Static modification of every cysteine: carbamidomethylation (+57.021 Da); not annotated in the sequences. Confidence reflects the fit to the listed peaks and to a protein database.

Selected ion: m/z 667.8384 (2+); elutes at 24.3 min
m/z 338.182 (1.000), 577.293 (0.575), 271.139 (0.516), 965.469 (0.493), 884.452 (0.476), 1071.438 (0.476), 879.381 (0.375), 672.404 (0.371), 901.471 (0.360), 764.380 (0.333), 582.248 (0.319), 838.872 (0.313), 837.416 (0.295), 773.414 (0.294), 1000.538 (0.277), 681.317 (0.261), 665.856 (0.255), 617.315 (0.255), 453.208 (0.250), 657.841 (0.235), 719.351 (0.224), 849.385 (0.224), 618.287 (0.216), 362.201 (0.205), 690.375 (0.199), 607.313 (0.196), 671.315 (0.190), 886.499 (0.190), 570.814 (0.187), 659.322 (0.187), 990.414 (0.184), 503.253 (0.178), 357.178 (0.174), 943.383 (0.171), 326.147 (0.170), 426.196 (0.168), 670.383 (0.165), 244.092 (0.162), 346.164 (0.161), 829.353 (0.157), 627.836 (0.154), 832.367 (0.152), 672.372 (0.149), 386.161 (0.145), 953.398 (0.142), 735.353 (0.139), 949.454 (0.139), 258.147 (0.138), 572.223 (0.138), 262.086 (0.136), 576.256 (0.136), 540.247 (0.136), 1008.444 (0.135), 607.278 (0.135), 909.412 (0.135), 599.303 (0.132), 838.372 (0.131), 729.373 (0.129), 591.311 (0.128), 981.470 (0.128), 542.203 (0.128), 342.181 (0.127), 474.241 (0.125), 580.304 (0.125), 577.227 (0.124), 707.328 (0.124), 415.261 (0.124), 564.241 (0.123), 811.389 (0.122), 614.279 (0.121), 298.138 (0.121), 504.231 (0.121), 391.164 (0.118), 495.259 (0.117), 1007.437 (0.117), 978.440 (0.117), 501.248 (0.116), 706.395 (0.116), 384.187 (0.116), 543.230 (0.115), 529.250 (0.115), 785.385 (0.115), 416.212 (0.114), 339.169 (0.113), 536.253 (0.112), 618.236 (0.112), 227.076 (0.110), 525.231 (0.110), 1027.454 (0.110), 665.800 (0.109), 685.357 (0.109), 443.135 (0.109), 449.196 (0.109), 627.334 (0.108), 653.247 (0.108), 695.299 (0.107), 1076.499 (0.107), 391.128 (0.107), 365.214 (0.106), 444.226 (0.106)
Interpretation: GVNVQM[Oxidation]ISQGASK
Confidence: fairly high
Other possibilities: n/a
Modified residues: oxidation on M6 | Calculated monoisotopic mass: 1333.6660 Da | Mass error: -2.8 ppm | Matched intensity: 19% | Bond coverage: 6 of 12 | Measured neutral mass: 1333.662 Da | Order taken from the database: G1-N3, S8-Q9, G10-K13
Ion assignments:
mz,ion
271.14,b3
362.20,y4
577.29,y6
659.32,parent-NH3^2
672.37,y7-H2O
690.38,y7
773.41,y8-CH4SO
837.42,y8
901.47,y9-CH4SO
965.47,y9
1000.54,y10-CH4SO
Further peaks fit a co-eluting peptide: NM[Oxidation]QDM[Oxidation]VEDYR (2+, m/z 666.76): b2 262.09, y2 338.18, y3 453.21, y4 582.25, y5 681.32, y7 943.38, y8 1071.44

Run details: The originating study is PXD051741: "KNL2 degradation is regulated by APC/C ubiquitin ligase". In terms of species, the sample is from Arabidopsis thaliana. Cleavage enzyme: trypsin. Source instrument: maXis.